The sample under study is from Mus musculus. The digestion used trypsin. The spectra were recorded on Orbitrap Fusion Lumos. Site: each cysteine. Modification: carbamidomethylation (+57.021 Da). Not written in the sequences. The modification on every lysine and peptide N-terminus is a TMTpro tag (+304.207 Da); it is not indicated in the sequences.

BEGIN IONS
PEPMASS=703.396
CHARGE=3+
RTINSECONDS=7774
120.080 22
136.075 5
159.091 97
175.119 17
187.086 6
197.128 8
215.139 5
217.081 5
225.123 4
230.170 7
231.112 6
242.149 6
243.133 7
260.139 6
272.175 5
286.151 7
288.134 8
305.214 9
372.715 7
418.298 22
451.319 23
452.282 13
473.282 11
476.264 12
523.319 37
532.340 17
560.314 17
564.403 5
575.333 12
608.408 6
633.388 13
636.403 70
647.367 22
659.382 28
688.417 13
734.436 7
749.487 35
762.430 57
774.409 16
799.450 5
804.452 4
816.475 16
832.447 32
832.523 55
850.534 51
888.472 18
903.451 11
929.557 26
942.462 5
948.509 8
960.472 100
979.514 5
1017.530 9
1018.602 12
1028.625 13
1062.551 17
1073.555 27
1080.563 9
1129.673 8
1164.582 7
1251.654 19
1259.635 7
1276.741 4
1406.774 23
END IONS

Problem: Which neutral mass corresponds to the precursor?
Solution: The calculation (m/z − 1.00728) × 3 returns 2107.166 Da.

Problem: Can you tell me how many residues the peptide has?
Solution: The peptide has 16 residues.

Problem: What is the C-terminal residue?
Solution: That is arginine (R).

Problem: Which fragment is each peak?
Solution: 175.119 y(1), 476.264 y(4), 575.333 y(5), 688.417 y(6), 816.475 y(7), 929.557 y(8), 1028.625 y(9), 1129.673 y(10), 1276.741 y(11), 418.298 b(1), 532.340 b(2), 647.367 b(3), 832.447 b(5), 979.514 b(6), 1080.563 b(7), 799.450 y(7)-NH3, 1062.551 b(7)-H2O, 804.452 a(5), 120.080 imm(F), 305.214 whole tag

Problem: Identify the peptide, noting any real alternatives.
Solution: LNDGQFTVIQLVGMLR (confidence 90%)

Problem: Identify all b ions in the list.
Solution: b1, b2, b3, b5, b6 and b7.

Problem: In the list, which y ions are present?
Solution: y1, y4, y5, y6, y7, y8, y9, y10 and y11.

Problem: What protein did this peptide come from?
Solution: Ephrin type-B receptor 3 (Ephb3, P54754), residues 720 to 735; the same sequence is also encoded elsewhere (other genes: 1).

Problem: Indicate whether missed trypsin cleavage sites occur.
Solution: It has none.